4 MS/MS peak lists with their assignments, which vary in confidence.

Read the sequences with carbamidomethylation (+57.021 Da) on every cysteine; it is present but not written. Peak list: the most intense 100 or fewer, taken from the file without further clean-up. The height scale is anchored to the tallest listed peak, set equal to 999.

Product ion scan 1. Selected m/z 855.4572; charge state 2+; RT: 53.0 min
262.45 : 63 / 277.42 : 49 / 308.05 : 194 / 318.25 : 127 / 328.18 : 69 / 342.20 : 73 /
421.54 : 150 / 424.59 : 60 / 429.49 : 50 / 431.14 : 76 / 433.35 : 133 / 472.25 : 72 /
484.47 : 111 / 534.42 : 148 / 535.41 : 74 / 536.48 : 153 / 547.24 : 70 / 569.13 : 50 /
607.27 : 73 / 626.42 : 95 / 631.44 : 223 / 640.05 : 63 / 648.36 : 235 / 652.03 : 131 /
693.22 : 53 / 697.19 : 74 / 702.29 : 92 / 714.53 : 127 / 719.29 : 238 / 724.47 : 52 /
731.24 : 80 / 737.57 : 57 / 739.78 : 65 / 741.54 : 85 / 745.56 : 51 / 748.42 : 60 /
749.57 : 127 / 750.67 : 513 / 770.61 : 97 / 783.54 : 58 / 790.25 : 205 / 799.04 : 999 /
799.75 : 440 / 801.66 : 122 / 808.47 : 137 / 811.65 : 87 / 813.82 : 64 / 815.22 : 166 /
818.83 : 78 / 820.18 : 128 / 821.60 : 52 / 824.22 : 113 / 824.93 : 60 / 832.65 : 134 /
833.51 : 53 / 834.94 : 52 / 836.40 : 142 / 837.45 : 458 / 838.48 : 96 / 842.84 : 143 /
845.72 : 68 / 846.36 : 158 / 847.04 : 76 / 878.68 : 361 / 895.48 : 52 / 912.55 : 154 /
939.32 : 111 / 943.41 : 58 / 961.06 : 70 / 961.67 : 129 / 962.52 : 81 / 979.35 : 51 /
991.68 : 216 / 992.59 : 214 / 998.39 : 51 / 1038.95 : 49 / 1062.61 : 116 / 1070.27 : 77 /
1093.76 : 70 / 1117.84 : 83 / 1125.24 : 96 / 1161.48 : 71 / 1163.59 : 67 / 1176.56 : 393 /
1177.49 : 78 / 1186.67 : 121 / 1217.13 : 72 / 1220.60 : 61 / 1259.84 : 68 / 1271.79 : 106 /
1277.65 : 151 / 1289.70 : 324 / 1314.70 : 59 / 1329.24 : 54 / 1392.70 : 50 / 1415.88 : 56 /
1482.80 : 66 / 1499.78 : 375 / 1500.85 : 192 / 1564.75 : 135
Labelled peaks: [(318.25, "y3+"), (433.35, "y4+"), (547.24, "y5+"), (749.57, "y7+"), (878.68, "y8+"), (991.68, "y9+"), (1176.56, "y11+"), (1289.70, "y12+"), (1499.78, "y14+"), (750.67, "y14++"), (799.04, "y15++"), (308.05, "b3+"), (421.54, "b4+"), (534.42, "b5+"), (719.29, "b7+"), (832.65, "b8+"), (961.67, "b9+"), (1163.59, "b11+"), (1277.65, "b12+"), (1392.70, "b13+"), (1482.80, "y14-NH3+"), (631.44, "b6-NH3+"), (1259.84, "b12-H2O+"), (648.36, "y6+ or b6+"), (702.29, "b7-NH3+ or y13++"), (1062.61, "y10+ or b10+"), (846.36, "prec-H2O++"), (833.51, "b8+ isotope"), (962.52, "b9+ isotope"), (1177.49, "y11+ isotope"), (1500.85, "y14+ isotope")]
Best candidate: LPPILNALETTNN(+0.98)GNK
Confidence: 95%
Other possibilities: none found
Mods: deamidation on N13
Theoretical neutral mass: 1708.8996 Da
Precursor neutral mass: 1708.900 Da

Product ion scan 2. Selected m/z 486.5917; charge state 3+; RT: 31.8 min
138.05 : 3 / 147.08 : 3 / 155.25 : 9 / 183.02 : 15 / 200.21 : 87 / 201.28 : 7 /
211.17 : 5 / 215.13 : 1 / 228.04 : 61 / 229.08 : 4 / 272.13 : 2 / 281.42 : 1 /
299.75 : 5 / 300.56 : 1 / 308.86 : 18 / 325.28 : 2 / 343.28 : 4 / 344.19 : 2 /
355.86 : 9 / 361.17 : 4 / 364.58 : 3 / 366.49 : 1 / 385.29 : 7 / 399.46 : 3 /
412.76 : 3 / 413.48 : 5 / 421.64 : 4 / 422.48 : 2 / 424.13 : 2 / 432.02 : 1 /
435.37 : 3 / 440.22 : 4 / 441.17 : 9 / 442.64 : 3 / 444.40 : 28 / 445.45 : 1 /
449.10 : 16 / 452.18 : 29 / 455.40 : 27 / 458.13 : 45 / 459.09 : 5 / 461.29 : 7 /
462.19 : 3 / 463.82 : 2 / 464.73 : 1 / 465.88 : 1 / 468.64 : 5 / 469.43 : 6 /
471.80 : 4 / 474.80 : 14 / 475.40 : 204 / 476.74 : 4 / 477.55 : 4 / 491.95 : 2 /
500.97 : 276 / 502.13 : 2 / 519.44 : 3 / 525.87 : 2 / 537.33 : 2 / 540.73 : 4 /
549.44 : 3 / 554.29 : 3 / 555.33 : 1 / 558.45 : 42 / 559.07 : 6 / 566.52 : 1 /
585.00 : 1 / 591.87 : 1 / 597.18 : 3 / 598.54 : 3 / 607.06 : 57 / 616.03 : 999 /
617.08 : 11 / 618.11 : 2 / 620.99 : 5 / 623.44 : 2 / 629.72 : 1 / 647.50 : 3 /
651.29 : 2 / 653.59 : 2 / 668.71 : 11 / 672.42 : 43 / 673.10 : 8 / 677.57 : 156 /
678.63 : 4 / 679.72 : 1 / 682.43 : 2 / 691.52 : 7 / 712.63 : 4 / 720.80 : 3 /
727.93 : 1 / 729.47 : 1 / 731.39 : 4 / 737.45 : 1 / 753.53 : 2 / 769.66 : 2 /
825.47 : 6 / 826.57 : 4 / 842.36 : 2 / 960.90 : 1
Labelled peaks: [(500.97, "y9++"), (558.45, "y10++"), (616.03, "y11++"), (672.42, "y12++"), (228.04, "b2+"), (458.13, "b4+"), (200.21, "a2+"), (459.09, "b4+ isotope")]
Best candidate: NLN(+0.98)DIRDPGTLTK
Confidence: 90%
Other possibilities: none found
Mods: deamidation on N3
Theoretical neutral mass: 1456.7522 Da
Precursor neutral mass: 1456.753 Da

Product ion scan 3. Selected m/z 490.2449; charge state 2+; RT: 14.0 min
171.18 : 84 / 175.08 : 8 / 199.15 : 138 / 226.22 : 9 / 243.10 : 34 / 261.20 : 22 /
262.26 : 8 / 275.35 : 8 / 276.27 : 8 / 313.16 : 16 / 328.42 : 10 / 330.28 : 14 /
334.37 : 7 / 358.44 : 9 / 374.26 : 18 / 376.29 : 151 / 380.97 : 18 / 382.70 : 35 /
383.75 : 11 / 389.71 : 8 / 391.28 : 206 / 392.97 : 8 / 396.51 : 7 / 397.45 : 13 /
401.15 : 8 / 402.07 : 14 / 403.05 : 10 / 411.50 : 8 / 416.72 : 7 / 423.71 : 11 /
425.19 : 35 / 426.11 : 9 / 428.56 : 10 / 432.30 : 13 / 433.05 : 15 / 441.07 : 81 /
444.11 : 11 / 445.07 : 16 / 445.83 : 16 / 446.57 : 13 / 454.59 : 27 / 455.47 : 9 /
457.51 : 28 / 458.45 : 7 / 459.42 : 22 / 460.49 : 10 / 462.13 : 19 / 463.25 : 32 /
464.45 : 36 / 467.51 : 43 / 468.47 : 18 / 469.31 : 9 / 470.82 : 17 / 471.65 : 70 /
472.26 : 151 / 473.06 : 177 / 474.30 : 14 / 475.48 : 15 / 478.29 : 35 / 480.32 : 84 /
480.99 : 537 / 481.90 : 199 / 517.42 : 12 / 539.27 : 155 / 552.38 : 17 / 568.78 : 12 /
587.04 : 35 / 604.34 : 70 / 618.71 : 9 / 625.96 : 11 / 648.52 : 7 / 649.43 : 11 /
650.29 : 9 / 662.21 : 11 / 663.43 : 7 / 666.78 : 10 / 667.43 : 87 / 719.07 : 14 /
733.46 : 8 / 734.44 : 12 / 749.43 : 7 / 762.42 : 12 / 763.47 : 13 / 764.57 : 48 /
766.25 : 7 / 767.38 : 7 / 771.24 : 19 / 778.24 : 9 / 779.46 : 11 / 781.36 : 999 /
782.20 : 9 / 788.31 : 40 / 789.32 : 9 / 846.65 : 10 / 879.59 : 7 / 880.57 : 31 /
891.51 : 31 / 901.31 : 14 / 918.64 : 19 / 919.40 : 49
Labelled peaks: [(261.20, "y3+"), (376.29, "y4+"), (539.27, "y5+"), (667.43, "y6+"), (781.36, "y7+"), (391.28, "y7++"), (880.57, "y8+"), (199.15, "b2+"), (604.34, "b5+"), (243.10, "y3-H2O+"), (171.18, "a2+"), (441.07, "y8++ or b4+"), (480.99, "prec-H2O++"), (782.20, "y7+ isotope")]
Best candidate: VVNQYN(+0.98)GGK
Confidence: 99%
Other possibilities: none found
Mods: deamidation on N6
Theoretical neutral mass: 978.4771 Da
Precursor neutral mass: 978.475 Da

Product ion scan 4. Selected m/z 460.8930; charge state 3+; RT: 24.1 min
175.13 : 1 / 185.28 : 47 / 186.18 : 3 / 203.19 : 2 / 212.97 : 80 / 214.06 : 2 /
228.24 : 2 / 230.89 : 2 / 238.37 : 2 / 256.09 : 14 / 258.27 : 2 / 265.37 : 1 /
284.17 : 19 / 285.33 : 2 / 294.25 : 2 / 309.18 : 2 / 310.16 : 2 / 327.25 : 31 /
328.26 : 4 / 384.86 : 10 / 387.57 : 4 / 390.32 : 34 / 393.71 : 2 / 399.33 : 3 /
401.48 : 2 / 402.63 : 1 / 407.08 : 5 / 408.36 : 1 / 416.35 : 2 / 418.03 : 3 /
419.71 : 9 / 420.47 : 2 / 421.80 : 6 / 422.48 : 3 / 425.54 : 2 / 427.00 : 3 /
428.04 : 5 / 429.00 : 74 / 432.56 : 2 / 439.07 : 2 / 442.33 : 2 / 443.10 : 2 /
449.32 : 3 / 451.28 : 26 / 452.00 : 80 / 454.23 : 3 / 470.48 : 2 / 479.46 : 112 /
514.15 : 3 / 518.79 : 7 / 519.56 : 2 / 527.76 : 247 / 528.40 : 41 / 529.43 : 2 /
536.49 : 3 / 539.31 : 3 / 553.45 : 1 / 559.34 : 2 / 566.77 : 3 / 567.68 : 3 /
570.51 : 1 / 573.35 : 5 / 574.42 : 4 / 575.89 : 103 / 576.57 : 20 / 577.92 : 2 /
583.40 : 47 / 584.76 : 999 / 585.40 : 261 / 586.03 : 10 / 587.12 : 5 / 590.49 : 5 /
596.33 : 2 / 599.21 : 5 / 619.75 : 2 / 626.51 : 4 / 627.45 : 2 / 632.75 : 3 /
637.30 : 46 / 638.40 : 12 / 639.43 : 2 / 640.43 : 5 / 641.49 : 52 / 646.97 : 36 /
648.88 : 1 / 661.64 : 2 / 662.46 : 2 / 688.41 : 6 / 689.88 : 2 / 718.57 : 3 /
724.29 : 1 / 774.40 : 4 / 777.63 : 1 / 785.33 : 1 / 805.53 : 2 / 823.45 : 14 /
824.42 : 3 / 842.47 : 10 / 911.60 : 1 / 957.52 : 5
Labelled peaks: [(528.40, "y4+"), (479.46, "y8++"), (527.76, "y9++"), (584.76, "y10++"), (390.32, "y10+++"), (641.49, "y11++"), (327.25, "b3+"), (575.89, "y10-H2O++"), (185.28, "a2+"), (529.43, "y4+ isotope")]
Best candidate: VINPN(+0.98)GWAESHR
Confidence: 80%
Other possibilities: none found
Precursor neutral mass: 1379.657 Da

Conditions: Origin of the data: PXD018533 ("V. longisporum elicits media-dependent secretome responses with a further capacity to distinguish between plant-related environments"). The sample was prepared from Verticillium longisporum. Sample details: strain: Vl43; material: culture supernatant (exoproteome); medium: simulated xylem medium; time: 4 days in test medium after 4 days pre-culture. enzyme=trypsin. Fragmentation by CID; spectra measured on LTQ Orbitrap Velos. MS2 resolution: low (0.5 m/z tolerance).